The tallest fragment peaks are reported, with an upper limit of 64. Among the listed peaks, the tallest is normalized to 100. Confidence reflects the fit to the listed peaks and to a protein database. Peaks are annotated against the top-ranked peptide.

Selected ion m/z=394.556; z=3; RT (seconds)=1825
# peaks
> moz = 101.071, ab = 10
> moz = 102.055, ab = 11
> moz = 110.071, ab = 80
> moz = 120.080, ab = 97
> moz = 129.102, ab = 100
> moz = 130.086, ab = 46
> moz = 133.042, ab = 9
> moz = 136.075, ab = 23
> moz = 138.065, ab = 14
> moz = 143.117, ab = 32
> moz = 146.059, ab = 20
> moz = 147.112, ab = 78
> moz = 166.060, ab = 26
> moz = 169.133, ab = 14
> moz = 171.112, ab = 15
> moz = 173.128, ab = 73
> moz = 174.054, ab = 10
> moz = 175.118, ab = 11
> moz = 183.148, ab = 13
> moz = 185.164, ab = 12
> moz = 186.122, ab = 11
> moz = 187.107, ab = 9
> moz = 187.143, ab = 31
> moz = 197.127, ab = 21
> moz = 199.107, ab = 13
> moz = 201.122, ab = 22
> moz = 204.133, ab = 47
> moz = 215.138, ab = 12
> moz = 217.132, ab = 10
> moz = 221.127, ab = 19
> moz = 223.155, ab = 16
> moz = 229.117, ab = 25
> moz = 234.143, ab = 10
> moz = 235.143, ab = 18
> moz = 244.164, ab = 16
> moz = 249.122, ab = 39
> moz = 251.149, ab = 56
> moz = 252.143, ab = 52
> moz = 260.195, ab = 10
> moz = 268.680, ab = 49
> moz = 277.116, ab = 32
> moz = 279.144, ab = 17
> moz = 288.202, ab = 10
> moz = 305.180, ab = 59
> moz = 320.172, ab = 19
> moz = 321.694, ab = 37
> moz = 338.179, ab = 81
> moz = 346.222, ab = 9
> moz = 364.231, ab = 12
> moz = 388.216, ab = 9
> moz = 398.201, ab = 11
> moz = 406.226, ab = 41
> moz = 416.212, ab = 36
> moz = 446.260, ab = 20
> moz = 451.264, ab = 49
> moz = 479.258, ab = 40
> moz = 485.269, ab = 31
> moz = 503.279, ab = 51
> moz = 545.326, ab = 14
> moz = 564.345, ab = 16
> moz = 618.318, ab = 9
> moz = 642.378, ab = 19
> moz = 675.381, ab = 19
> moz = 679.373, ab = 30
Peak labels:
y1: 147.11
y2: 204.13
y3: 305.18
y4: 406.23
y5: 503.28
y5++: 252.14
b2: 201.12
b3: 338.18
b4: 451.26
b5: 564.35
b6: 679.37
y1-H2O: 129.10
y1-NH3: 130.09
y2-H2O: 186.12
y2-NH3: 187.11
y4-H2O: 388.22
y5-H2O: 485.27
b3-H2O: 320.17
b4-H2O++: 217.13
a2: 173.13
int PT-CO: 171.11
int PT: 199.11
int IH-CO: 223.16
int LD: 229.12
int IH: 251.15
int IHL: 364.23
int HLLD: 479.26
imm H: 110.07
Potential peptides:
1) SIHLLDPTTGK: 99%
Modifications: none
Formula: C52H88N14O17
Calculated monoisotopic mass: 1180.6452 Da
Bond coverage: 9 of 10
Source protein: Regucalcin (LOC116305992, A0A6P8IXH6)
Protein positions: 38-48

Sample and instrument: This sample is of Actinia fragacea origin. Recorded for this sample: extract: SDT buffer protein extract, trypsin digest. Enzyme used for proteolysis: trypsin. These spectra were measured on Q Exactive HF.